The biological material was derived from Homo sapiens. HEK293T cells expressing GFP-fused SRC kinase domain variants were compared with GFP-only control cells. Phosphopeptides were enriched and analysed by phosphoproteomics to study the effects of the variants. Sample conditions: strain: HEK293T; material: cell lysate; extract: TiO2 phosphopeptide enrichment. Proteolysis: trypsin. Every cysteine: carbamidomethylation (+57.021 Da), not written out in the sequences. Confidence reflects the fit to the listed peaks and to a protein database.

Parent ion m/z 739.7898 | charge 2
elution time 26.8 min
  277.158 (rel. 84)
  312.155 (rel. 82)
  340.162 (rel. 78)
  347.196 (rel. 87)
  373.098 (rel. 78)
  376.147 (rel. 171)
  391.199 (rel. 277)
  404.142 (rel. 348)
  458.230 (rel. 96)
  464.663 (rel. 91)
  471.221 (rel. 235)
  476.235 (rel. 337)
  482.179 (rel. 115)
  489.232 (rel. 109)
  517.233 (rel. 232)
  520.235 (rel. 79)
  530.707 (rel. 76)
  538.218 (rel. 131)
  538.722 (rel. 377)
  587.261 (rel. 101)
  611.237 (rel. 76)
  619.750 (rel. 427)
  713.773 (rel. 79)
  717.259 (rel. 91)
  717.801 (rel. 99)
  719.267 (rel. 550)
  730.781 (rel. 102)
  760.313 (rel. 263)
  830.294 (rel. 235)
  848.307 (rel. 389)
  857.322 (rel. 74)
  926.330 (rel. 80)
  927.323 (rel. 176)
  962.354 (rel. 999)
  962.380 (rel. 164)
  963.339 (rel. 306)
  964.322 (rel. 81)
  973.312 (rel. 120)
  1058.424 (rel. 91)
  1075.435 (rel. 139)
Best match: [Gln->pyro-Glu]-QEYLNEY[Phospho]EAEK
Estimated probability: 99%
Elemental formula: C62H88N13O27P | Calculated monoisotopic mass: 1477.5650 Da | Error: +0.0 ppm | Explained intensity: 65% | Bonds covered: 7 of 10 | From protein: SWI/SNF-related matrix-associated actin-dependent regulator of chromatin subfamily E member 1 (SMARCE1, Q969G3) | Organism: Homo sapiens | Neutral mass: 1477.565 Da
Peak annotations:
962.35: y7
719.27: y5
619.75: y9 2+
848.31: y6
404.14: b3
476.24: y4
391.20: YLN internal
760.31: b6
830.29: y6-H2O
517.23: b4
376.15: a3
1075.44: y8
538.22: y8 2+
489.23: a4
730.78: prec-H2O 2+
458.23: y4-H2O
1058.42: y8-NH3
347.20: y3
611.24: y9-NH3 2+